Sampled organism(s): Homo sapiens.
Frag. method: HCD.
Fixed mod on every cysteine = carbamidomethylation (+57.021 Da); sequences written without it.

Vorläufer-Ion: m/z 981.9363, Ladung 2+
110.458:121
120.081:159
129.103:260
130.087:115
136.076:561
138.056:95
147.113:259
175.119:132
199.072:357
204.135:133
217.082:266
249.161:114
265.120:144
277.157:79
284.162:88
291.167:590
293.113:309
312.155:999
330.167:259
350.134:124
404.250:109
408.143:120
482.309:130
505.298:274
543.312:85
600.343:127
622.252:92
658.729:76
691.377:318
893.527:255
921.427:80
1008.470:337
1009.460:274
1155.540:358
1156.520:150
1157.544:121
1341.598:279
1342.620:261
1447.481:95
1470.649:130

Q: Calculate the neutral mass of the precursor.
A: With 1.00728 as the proton mass, (m/z − 1.00728) × 2 = 1961.858 Da.

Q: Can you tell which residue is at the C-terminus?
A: Lysine, written K.

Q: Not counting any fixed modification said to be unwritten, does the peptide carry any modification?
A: No modifications to list.

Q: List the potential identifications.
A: DTIYEGEFSDDWTLSGK
Certainty: confident, 99%

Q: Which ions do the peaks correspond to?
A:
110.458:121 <n/a>
120.081:159 <F immonium>
129.103:260 <y1-H2O>
130.087:115 <y1-NH3>
136.076:561 <Y immonium>
138.056:95 <n/a>
147.113:259 <y1>
175.119:132 <n/a>
199.072:357 <b2-H2O>
204.135:133 <y2>
217.082:266 <b2>
249.161:114 <int IY-CO>
265.120:144 <int YE-CO>
277.157:79 <int IY>
284.162:88 <n/a>
291.167:590 <y3>
293.113:309 <int YE>
312.155:999 <b3-H2O>
330.167:259 <b3>
350.134:124 <int YEG>
404.250:109 <y4>
408.143:120 <n/a>
482.309:130 <n/a>
505.298:274 <y5>
543.312:85 <n/a>
600.343:127 <n/a>
622.252:92 <n/a>
658.729:76 <n/a>
691.377:318 <y6>
893.527:255 <n/a>
921.427:80 <y8>
1008.470:337 <y9>
1009.460:274 <n/a>
1155.540:358 <y10>
1156.520:150 <n/a>
1157.544:121 <n/a>
1341.598:279 <y12>
1342.620:261 <n/a>
1447.481:95 <n/a>
1470.649:130 <y13>

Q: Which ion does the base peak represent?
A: Peak at m/z 312.155, assigned b3-H2O: the first 3 residues (DTI), charge 1+ after loss of water.

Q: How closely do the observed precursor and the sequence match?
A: theoretical_mz=981.9338; error=+2.5 ppm.